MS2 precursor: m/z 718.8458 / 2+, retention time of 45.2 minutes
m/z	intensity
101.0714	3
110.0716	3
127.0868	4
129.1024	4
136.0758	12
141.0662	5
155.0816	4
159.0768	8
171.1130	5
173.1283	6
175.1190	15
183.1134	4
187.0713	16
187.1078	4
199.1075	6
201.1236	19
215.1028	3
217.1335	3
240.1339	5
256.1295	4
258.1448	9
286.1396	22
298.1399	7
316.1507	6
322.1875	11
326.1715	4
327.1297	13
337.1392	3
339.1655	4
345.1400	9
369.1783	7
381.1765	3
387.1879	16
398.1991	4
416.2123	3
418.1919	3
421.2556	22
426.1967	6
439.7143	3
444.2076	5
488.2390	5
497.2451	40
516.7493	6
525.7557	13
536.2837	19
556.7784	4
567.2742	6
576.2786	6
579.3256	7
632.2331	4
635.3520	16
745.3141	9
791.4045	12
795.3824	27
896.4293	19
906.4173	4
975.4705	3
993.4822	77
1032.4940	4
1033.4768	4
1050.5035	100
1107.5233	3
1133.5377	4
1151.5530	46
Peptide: ADVTGPTC(+57.02)VDVFR
Certainty: firm
Next best: none
Modified residues: carbamidomethylation on C8
Elemental formula: C61H97N17O21S
Monoisotopic mass: 1435.6766 Da
Precursor error: +0.3 ppm
Intensity explained: 84%
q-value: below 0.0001
Protein's organism: Frankia alni
Order not fixed by the main ion series: A1-D2
Assigned peaks: int(GP-CO) 127.0868 | int(GP) 155.0816 | a(2) 159.0768 | int(PT-CO) 171.1130 | int(VT-CO) 173.1283 | y(1) 175.1190 | int(VT-H2O) 183.1134 | b(2) 187.0713 | int(DV-CO) 187.1078 | int(PT) 199.1075 | int(VT) 201.1236 | int(DV) 215.1028 | int(TGP) 256.1295 | a(3) 258.1448 | b(3) 286.1396 | int(DVT-H2O) 298.1399 | int(DVT) 316.1507 | y(2) 322.1875 | b(4)-H2O 369.1783 | b(4) 387.1879 | y(6)^2 398.1991 | a(5) 416.2123 | y(3) 421.2556 | b(5)-H2O 426.1967 | y(7)-H2O^2 439.7143 | b(5) 444.2076 | y(8)-H2O^2 488.2390 | y(8)^2 497.2451 | y(9)-H2O^2 516.7493 | y(9)^2 525.7557 | y(4) 536.2837 | y(10)-H2O^2 567.2742 | y(10)^2 576.2786 | y(5) 635.3520 | y(6) 795.3824 | y(7) 896.4293 | y(8)-H2O 975.4705 | y(8) 993.4822 | y(9)-H2O 1032.4940 | y(9)-NH3 1033.4768 | y(9) 1050.5035 | y(10)-H2O 1133.5377 | y(10) 1151.5530
Likely co-fragmented peptide: HYSEDLPVEYQPDAGYLR/3 at m/z 718.00, with y(5) 579.3256 | b(5) 632.2331 | b(6) 745.3141 | y(7) 791.4045

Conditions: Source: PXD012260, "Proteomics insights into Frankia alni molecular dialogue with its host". Species: Frankia alni ACN14a. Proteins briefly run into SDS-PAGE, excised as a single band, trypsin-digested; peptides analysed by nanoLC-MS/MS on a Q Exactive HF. Experimental condition: strain: ACN14a. Cleaved with trypsin.